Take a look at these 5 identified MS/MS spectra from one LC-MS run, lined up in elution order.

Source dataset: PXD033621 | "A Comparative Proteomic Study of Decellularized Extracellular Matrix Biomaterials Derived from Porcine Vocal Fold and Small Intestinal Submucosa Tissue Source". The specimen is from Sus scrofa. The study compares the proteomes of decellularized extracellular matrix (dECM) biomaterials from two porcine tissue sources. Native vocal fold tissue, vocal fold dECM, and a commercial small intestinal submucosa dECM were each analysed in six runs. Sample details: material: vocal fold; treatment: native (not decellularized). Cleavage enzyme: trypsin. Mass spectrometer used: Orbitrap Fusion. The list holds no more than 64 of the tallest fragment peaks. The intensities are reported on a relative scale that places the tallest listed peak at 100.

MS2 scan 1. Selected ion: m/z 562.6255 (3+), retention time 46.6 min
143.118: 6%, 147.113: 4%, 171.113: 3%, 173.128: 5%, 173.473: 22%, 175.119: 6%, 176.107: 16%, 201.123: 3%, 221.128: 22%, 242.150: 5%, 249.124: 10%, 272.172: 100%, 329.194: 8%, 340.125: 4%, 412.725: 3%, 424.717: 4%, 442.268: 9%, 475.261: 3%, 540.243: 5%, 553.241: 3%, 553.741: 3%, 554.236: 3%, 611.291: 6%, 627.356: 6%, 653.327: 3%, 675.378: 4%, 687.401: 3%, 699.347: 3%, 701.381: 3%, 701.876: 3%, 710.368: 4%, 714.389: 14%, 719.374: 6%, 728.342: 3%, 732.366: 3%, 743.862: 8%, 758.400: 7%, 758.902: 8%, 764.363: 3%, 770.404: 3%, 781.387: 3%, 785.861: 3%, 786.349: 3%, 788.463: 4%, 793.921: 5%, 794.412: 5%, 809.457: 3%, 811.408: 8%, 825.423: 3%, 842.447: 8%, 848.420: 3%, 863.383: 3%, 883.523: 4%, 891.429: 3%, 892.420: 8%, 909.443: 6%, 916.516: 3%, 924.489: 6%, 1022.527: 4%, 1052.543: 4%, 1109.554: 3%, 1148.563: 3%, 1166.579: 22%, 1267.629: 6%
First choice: FTGSIQQLTVHSDPR, almost certain
Fragment annotation: 175.119 is y1, 221.128 is a2, 249.124 is b2, 272.172 is y2, 340.125 is int HSD, 442.268 is int QLTV, 611.291 is y5, 699.347 is b13-NH3 2+, 710.368 is y6, 719.374 is y13 2+, 811.408 is y7, 924.489 is y8, 1052.543 is y9

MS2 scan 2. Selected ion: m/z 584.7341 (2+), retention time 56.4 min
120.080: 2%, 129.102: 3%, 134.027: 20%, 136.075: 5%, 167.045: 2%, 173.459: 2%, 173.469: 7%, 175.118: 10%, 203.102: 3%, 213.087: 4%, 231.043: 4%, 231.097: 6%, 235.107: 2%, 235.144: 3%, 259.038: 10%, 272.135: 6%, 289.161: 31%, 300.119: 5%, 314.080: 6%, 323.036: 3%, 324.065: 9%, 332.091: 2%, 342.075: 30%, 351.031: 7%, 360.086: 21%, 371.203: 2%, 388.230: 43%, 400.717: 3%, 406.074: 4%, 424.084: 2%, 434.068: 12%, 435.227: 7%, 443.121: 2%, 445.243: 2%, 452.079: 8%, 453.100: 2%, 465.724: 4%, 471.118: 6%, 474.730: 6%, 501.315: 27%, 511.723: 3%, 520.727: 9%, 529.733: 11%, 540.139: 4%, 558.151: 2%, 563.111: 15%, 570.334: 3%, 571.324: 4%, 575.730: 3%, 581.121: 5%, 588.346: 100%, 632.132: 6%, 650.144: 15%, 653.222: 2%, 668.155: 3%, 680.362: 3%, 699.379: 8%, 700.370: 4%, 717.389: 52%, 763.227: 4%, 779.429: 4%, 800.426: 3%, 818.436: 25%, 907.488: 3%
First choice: C[Carboxymethyl]C[Carboxymethyl]TKPESER, highly likely
Fragment annotation: 134.027 is a1, 175.118 is y1, 323.036 is b2, 406.074 is b3-H2O, 424.084 is b3, 575.730 is parent-H2O 2+

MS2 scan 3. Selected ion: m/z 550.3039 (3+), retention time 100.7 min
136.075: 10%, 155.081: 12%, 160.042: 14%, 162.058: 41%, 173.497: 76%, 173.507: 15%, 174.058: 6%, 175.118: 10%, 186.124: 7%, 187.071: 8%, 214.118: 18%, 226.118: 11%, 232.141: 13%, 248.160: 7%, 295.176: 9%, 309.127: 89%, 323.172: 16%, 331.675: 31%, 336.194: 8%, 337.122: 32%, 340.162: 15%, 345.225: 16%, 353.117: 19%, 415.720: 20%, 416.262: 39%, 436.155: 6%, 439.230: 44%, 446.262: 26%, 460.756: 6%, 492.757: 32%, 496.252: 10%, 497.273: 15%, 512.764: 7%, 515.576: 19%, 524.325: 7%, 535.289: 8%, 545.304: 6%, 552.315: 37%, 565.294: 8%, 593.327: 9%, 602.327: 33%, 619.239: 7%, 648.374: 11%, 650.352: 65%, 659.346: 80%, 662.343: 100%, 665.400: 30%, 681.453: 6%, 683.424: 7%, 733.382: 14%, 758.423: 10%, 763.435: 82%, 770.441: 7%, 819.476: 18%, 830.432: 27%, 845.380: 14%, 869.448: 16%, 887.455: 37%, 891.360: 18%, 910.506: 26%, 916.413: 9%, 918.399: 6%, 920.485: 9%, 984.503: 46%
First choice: PQNVILPGPAPWGFR, almost certain
Fragment annotation: 175.118 is y1, 226.118 is b2, 323.172 is int PGPA, 331.675 is y5 2+, 340.162 is b3, 415.720 is y7 2+, 439.230 is b4, 492.757 is y9 2+, 535.289 is b5-NH3, 552.315 is b5, 565.294 is y4, 648.374 is b6-NH3, 662.343 is y5, 665.400 is b6, 733.382 is y6, 819.476 is b8, 830.432 is y7, 887.455 is y8, 984.503 is y9

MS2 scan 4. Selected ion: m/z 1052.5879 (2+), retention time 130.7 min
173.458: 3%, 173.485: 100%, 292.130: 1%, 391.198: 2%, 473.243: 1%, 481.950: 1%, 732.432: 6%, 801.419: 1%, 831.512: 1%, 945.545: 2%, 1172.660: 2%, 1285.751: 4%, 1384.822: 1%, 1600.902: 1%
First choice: VYQLDTVINLNVPFEVIK, highly likely
Fragment annotation: 391.198 is b3, 732.432 is y6, 801.419 is b7-H2O, 945.545 is y8, 1172.660 is y10, 1285.751 is y11, 1384.822 is y12, 1600.902 is y14

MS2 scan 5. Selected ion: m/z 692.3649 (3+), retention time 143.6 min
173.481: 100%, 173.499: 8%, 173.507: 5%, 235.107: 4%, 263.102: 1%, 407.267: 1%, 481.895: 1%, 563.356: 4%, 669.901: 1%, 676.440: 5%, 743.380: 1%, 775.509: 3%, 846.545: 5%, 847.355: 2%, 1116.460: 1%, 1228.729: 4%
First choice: DFGEAAQQPDGLAVLGVFLK, highly likely
Fragment annotation: 235.107 is a2, 263.102 is b2, 407.267 is y3, 563.356 is y5, 676.440 is y6, 775.509 is y7, 846.545 is y8, 847.355 is b8, 1116.460 is b11, 1228.729 is y12